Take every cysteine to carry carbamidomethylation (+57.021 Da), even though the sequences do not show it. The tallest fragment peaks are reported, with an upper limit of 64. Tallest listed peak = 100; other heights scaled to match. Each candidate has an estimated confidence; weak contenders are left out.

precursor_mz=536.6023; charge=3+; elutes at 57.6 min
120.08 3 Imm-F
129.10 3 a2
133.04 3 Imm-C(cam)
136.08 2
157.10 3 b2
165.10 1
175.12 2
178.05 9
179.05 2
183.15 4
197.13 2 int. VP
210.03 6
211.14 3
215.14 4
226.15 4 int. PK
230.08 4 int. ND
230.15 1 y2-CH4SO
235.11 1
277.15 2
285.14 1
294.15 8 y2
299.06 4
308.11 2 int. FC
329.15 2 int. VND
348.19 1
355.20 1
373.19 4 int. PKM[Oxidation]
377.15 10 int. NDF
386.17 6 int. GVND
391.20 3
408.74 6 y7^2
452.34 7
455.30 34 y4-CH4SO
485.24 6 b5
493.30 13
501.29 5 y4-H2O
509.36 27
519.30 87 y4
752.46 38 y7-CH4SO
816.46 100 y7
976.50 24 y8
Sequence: VGVNDFCPTVPKM[Oxidation]K
ID confidence: high, 90%
Calculated monoisotopic mass: 1606.7847 Da
Explained intensity: 79%

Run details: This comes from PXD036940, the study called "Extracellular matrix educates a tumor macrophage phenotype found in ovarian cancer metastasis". Species sampled: Homo sapiens. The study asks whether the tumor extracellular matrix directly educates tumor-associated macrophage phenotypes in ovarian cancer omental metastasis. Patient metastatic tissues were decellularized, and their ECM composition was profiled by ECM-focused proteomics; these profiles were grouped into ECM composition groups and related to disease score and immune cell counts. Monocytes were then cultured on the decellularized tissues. The digesting enzyme was trypsin. What were the spectra measured on? Q Exactive.